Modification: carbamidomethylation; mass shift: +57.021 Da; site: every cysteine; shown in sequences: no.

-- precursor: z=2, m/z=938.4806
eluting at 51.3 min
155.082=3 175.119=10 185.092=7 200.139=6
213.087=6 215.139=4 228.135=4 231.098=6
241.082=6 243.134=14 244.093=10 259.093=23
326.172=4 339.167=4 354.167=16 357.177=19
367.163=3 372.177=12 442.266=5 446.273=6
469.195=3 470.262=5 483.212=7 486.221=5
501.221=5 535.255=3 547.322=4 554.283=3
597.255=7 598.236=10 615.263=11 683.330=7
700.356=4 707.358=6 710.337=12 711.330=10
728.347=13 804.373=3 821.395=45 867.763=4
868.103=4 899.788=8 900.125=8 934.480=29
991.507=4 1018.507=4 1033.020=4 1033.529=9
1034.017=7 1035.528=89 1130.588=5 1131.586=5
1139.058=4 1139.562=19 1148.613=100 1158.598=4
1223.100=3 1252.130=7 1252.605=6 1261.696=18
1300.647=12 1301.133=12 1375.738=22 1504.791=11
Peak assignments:
m/z 175.12: y1+
m/z 446.27: y4+
m/z 547.32: y5+
m/z 707.36: y6+
m/z 821.40: y7+
m/z 934.48: y8+
m/z 1035.53: y9+
m/z 1148.61: y10+
m/z 1261.70: y11+
m/z 1375.74: y12+
m/z 1504.79: y13+
m/z 259.09: b2+
m/z 372.18: b3+
m/z 501.22: b4+
m/z 615.26: b5+
m/z 728.35: b6+
m/z 804.37: y7-NH3+
m/z 1018.51: y9-NH3+
m/z 1131.59: y10-NH3+
m/z 241.08: b2-H2O+
m/z 354.17: b3-H2O+
m/z 483.21: b4-H2O+
m/z 597.26: b5-H2O+
m/z 598.24: b5-NH3+
m/z 710.34: b6-H2O+
m/z 231.10: a2+
m/z 700.36: a6+
m/z 200.14: NI-CO internal
m/z 215.14: IT internal
m/z 228.14: NI internal
m/z 243.13: EL internal
m/z 244.09: EN internal
m/z 339.17: LEN-H2O internal
m/z 357.18: LEN internal
m/z 442.27: NIIT internal
m/z 470.26: LENI internal
m/z 486.22: ELEN internal
Proposed sequence: EELENIITINCTGTLR
Confidence: near certain, 99%
Mods: only the fixed ones
Bond coverage: 12 of 15
Protein's organism: Gibberella zeae
Observed mass: 1874.947 Da

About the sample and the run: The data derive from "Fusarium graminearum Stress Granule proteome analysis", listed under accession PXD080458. The sample analysed here came from Fusarium graminearum. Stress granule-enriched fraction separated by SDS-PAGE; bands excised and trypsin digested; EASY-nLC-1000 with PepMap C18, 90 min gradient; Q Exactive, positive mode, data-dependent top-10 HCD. Conditions of this sample: extract: stress granule-enriched fraction. Digestion was done with trypsin. Instrument = Q Exactive.